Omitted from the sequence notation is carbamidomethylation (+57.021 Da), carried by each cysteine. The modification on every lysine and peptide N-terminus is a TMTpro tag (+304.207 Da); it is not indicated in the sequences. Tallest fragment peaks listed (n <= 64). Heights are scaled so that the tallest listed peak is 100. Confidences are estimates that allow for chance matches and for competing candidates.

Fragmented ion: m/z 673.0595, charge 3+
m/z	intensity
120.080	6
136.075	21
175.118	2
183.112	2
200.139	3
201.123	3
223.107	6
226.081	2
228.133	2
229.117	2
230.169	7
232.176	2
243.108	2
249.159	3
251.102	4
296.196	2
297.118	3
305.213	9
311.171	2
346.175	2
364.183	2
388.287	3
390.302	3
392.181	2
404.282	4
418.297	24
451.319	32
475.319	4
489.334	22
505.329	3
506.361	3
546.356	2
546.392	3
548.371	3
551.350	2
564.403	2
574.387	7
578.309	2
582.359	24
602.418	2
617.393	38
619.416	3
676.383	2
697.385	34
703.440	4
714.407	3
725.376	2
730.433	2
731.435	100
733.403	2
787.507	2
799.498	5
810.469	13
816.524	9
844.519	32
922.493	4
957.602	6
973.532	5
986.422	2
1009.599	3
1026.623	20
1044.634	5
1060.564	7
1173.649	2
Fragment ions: 451.319 y1, 582.359 y2, 697.385 y3, 810.469 y4, 973.532 y5, 1060.564 y6, 1173.649 y7, 418.297 b1, 489.334 b2, 617.393 b3, 731.435 b4, 844.519 b5, 957.602 b6, 1044.634 b7, 714.407 b4-NH3, 1026.623 b7-H2O, 390.302 a1, 703.440 a4, 816.524 a5, 183.112 int. LS-H2O, 200.139 int. NI-CO, 201.123 int. LS, 223.107 int. SY-CO, 228.133 int. NI, 229.117 int. LD, 243.108 int. QN, 251.102 int. SY, 346.175 int. LSY-H2O, 364.183 int. LSY, 392.181 int. YLD, 136.075 immonium Y, 305.213 tag ion
Candidates, best first:
1. LAQNILSYLDMK - very strong, 99%
PTMs: only the fixed ones
Monoisotopic mass: 2016.1575 Da
Precursor mass error: -0.4 ppm
Matched intensity: 83%
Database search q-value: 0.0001
From protein: BAG family molecular chaperone regulator 5 (Bag5, Q8CI32)
Observed mass: 2016.157 Da
Stretches of unproven order: none

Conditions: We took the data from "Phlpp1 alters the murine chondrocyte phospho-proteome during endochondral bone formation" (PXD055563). The sample comes from Mus musculus. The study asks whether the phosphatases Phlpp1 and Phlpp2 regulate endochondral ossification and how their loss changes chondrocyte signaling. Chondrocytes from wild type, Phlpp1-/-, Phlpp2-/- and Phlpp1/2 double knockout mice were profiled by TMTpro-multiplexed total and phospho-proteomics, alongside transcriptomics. The digest was prepared with trypsin. Spectra from Orbitrap Fusion Lumos.